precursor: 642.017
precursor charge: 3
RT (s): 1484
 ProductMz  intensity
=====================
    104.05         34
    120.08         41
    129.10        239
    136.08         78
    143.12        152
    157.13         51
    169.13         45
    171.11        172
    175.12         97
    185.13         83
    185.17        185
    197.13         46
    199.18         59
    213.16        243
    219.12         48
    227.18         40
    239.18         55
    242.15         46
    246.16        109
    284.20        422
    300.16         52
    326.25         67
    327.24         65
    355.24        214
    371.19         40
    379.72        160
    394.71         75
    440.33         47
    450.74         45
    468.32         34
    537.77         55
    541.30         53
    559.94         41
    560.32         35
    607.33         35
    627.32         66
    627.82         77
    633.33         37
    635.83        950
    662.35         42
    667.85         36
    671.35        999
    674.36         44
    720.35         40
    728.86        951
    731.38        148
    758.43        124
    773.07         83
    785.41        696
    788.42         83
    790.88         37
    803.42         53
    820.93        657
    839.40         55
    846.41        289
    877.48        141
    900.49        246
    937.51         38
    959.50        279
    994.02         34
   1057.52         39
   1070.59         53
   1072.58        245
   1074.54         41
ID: GLLALDAPVSGGDVGAREAR
Est. probability: 99%
Next best: none found
Modified residues: none
Theoretical neutral mass: 1923.0174 Da
Share of listed intensity explained: 68%
Bond coverage: 10 of 19
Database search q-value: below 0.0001
Organism: Acididesulfobacillus acetoxydans
Assigned peaks: 175.12: y1; 246.16: y2; 758.43: y7; 379.72: y7++; 1074.54: y11; 537.77: y11++; 635.83: y13++; 671.35: y14++; 728.86: y15++; 785.41: y16++; 820.93: y17++; 877.48: y18++; 171.11: b2; 284.20: b3; 355.24: b4; 468.32: b5; 627.32: y13-NH3++; 662.35: y14-H2O++; 720.35: y15-NH3++; 143.12: a2; 327.24: a4; 440.33: a5; 157.13: internal LA-CO; 169.13: internal PV-CO; 185.13: internal LA; 197.13: internal PV; 199.18: internal LL-CO; 227.18: internal LL; 300.16: internal ALD; 371.19: internal ALDA; 627.82: y13-NH3++ isotope
Probably co-isolated: IVILDGNSLANR [z=2] - 213.16: b2; 326.25: b3; 674.36: y6; 731.38: y7; 846.41: y8; 959.50: y9; 1072.58: y10

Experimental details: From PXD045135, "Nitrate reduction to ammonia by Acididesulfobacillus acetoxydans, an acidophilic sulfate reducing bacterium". Origin (species): Acididesulfobacillus acetoxydans. Sample conditions: strain: DSM 29876; material: cells; medium: anoxic basal medium with glycerol and yeast extract; time: mid-exponential phase; treatment: sulfate as electron acceptor (20 mM sulfate). The peptides result from digestion with trypsin. MS instrument: Orbitrap Exploris 480 | fragmentation: HCD.